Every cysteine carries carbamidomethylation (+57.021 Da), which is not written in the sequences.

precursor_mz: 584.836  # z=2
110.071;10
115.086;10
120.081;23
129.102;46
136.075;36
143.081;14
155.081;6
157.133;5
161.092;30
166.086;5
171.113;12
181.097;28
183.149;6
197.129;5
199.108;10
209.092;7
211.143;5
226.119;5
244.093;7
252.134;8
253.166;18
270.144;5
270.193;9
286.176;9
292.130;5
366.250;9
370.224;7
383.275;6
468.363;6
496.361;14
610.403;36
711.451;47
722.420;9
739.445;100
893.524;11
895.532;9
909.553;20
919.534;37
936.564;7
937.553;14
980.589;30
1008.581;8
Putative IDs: {"LRIINEPTAAA": "about even", "IRIINEPTAAA": "less likely", "IRILNEPTAAA": "less likely", "LRILNEPTAAA": "less likely"}
The I/L forms fit the peaks equally well.
Assignments (first sequence):
mz,ion
143.081,y2-H2O
161.092,y2
171.113,internal PT-CO
181.097,internal PT-H2O
199.108,internal PT
244.093,internal NE
252.134,internal PTA-H2O
253.166,b2-NH3
270.144,internal PTA
270.193,b2
366.250,b3-NH3
370.224,b6(2+)
383.275,b3
468.363,a4
496.361,b4
610.403,b5
711.451,a6
722.420,b6-NH3
739.445,b6
909.553,a8
919.534,b8-H2O
937.553,b8
980.589,a9
1008.581,b9

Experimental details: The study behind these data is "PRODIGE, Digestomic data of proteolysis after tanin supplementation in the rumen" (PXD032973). Organism of origin: Medicago x varia. Was there a digestion step? No, the peptides were measured without protease treatment.